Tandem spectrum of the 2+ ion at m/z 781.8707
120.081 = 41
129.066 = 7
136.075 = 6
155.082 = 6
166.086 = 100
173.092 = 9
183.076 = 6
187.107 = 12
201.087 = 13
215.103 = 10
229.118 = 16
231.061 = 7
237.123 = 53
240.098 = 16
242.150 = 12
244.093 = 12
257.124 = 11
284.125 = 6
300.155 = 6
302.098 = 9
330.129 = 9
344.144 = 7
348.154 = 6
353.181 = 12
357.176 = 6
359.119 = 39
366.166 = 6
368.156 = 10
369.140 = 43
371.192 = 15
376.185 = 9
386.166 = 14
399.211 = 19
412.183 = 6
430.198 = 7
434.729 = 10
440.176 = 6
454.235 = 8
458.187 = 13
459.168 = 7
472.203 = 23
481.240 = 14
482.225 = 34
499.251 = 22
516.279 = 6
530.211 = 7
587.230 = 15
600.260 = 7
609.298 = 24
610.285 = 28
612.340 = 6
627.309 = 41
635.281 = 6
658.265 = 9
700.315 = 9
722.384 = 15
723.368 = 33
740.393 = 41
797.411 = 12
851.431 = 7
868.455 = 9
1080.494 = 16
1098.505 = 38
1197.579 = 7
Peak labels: 166.086 y1 +F | 237.123 y2 +A | 366.166 y3 +E | 257.124 b2 +QQ | 386.166 b3 +E | 499.251 b4 +L | 627.309 b5 +Q | 740.393 b6 +I | 797.411 b7 +G | 868.455 b8 +A | 1098.505 b10 +DD | 1197.579 b11 +V | 348.154 y3-H2O | 240.098 b2-NH3 | 368.156 b3-H2O | 369.140 b3-NH3 | 481.240 b4-H2O | 482.225 b4-NH3 | 609.298 b5-H2O | 610.285 b5-NH3 | 722.384 b6-H2O | 723.368 b6-NH3 | 851.431 b8-NH3 | 1080.494 b10-H2O | 129.066 internal-GA | 173.092 internal-EA-CO | 183.076 internal-EA-H2O | 187.107 internal-DV-CO | 201.087 internal-EA | 215.103 internal-DV | 229.118 internal-VE | 231.061 internal-DD | 242.150 internal-LQ | 244.093 internal-GAD | 300.155 internal-VEA | 302.098 internal-ADD | 330.129 internal-DDV | 344.144 internal-DVE | 353.181 internal-QEL-H2O | 357.176 internal-IGAD | 359.119 internal-GADD | 371.192 internal-QEL | 120.081 immonium F
Top hit: QQELQIGADDVEAF, high
Theoretical neutral mass: 1561.7260 Da
Error: +0.5 ppm
Cleavages seen: 11 of 13
From protein: Eukaryotic translation initiation factor 3 subunit M (EIF3M, Q7L2H7)
Position in protein: 298-311
Protein's organism: Homo sapiens
Precursor neutral mass: 1561.727 Da
Specificity: one end was not made by the enzyme
Stretches of unproven order: none

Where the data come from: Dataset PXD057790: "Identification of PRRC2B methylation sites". The sample originates from Homo sapiens. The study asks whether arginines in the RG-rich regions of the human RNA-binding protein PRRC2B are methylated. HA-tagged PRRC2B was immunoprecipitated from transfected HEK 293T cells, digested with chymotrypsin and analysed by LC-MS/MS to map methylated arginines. Anti-HA immunoprecipitation from HEK 293T cells; S-trap digestion with chymotrypsin, reduction and alkylation, Oasis HLB cleanup; nanoAcquity nanoLC on Q Exactive Plus, DDA Top10; Proteome Discoverer search for arginine methylation. Experimental condition: strain: HEK 293T; extract: chymotrypsin digest. The digest was prepared with chymotrypsin. Precursors were fragmented using HCD.